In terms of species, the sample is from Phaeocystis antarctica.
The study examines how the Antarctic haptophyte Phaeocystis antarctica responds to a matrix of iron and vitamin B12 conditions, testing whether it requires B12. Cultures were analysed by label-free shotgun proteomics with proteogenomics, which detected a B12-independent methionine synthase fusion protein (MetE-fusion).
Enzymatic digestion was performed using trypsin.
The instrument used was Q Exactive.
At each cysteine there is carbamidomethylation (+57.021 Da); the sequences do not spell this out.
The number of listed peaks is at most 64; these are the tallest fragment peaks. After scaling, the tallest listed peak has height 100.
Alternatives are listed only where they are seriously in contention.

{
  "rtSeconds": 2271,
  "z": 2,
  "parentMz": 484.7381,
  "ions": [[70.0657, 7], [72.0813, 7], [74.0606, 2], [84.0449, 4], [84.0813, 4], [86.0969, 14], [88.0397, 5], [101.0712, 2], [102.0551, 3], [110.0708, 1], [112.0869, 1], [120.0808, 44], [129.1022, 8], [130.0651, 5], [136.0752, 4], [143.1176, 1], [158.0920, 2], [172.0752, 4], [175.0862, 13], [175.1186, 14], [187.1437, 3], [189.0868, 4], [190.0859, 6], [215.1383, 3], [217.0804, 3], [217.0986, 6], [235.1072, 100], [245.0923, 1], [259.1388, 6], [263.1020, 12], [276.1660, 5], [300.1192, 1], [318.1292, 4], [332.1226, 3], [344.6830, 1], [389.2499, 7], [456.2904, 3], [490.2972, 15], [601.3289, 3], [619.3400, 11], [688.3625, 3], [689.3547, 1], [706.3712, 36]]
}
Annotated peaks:
ion	m/z
y(1)	175.12
y(2)	276.17
y(3)	389.25
y(4)	490.30
y(5)	619.34
y(6)	706.37
b(2)	263.10
y(1)-NH3	158.09
y(2)-NH3	259.14
y(5)-H2O	601.33
y(6)-H2O	688.36
y(6)-H2O^2	344.68
b(2)-H2O	245.09
b(3)-H2O	332.12
a(1)	88.04
a(2)	235.11
int(TL-CO)	187.14
int(SE-CO)	189.09
int(TL)	215.14
int(SE)	217.08
int(SET-H2O)	300.12
int(SET)	318.13
immonium T	74.06
immonium E-H2O	84.04
immonium L/I	86.10
immonium E	102.06
immonium R-NH3	112.09
immonium F	120.08
Candidate peptides: {"DFSETLTR": "99%"}
Molecular formula: C41H65N11O16
Calculated monoisotopic mass: 967.4611 Da
Protein: Uncharacterized protein (PANT1444_LOCUS8548, A0A7S0EII7)
Species: Phaeocystis antarctica
Observed mass: 967.462 Da